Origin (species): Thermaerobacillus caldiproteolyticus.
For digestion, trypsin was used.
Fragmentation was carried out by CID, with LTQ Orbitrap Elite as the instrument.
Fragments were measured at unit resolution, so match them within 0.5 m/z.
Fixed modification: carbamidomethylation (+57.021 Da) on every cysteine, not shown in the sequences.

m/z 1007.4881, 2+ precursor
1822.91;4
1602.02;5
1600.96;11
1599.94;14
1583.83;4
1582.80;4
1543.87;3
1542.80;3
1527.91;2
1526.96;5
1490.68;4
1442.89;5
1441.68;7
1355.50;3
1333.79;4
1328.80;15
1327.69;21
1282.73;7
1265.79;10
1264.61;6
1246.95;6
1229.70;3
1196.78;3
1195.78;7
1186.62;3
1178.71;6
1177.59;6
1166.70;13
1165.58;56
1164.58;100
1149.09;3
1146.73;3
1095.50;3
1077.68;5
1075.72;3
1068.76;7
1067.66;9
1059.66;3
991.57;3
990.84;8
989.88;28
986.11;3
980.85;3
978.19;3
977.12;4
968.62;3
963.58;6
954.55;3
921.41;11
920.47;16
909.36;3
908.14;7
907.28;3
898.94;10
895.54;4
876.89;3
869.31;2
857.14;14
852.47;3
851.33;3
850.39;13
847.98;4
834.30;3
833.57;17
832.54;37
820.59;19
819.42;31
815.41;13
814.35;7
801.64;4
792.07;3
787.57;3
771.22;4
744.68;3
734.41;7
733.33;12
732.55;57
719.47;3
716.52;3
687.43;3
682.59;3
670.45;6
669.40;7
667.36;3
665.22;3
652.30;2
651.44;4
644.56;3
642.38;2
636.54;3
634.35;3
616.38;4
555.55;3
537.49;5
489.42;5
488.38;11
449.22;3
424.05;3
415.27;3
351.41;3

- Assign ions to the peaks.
  - y4, 488.38
- y6, 732.55
- y7, 819.42
- y8, 920.47
- y9, 1067.66
- y10, 1164.58
- y11, 1327.69
- y12, 1441.68
- y13, 1542.80
- y14, 1599.94
- y15 2+, 857.14
- b4, 415.27
- b7, 687.43
- b8, 850.39
- b12, 1282.73
- y14-NH3, 1582.80
- b7-H2O, 669.40
- b8-H2O, 832.54
- b11-H2O, 1177.59
- b12-H2O, 1264.61
- b17-NH3, 1822.91
- y16-H2O 2+ or y16-NH3 2+, 898.94
- y7 isotope, 820.59
- b8-H2O isotope, 833.57
- b8 isotope, 851.33
- y8 isotope, 921.41
- y9 isotope, 1068.76
- y10 isotope, 1165.58
- y11 isotope, 1328.80
- y13 isotope, 1543.87
- y14 isotope, 1600.96

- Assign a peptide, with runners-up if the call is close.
  EATIGTNYPFTSPFGQQR, probability 0.99

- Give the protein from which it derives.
  Selenocysteine lyase/cysteine desulfurase (HNR31_002606, A0A7V9Z850), residues 27 to 44.